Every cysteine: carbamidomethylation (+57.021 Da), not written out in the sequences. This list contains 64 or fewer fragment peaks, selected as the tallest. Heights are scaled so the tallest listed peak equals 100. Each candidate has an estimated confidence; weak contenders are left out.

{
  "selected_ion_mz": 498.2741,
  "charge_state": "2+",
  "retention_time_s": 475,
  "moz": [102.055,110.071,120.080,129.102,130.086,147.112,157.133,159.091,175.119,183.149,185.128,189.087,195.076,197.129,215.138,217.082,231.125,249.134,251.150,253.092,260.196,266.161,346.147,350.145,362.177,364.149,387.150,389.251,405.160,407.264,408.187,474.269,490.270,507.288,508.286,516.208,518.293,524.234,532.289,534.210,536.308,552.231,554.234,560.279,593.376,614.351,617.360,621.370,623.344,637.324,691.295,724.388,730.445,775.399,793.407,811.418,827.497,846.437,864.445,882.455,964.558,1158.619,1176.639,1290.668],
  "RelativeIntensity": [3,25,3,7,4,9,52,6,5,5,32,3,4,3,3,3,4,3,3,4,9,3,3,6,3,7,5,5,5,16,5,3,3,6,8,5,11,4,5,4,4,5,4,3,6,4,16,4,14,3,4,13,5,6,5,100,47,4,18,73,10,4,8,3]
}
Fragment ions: {"y1 +K": 147.112, "y2 +L": 260.196, "y3 +F": 407.264, "y4 +E": 536.308, "y5 +S": 623.344, "y6 +T": 724.388, "y7 +S": 811.418, "y8 +A": 882.455, "b2 +IA": 185.128, "y1-H2O": 129.102, "y1-NH3": 130.086, "y3-H2O": 389.251, "y4-H2O": 518.293, "y7-H2O": 793.407, "y8-H2O": 864.445, "a2": 157.133, "int(ST)": 189.087, "int(SE)": 217.082, "int(SEF)": 364.149, "int(STSE)": 405.160, "imm(E)": 102.055, "imm(F)": 120.080}
First choice: IASTSEFLK
Reliability: confident, 99%
Modified residues: none; Formula: C45H74N10O15; Theoretical neutral mass: 994.5335 Da; Mass error: +0.1 ppm; Explained intensity: 60%; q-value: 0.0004; Precursor neutral mass: 994.534 Da; Residues the ladder does not order: none

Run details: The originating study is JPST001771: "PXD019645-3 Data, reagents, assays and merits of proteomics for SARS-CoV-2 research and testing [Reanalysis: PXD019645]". Cell lysates digested, peptides fractionated into many fractions (possibly stable isotope labelled), analysed by LC-MS/MS on an Orbitrap Fusion Lumos; reanalysed with MaxQuant. Recorded for this sample: material: cells. The digesting enzyme was trypsin. Acquired on Orbitrap Fusion Lumos.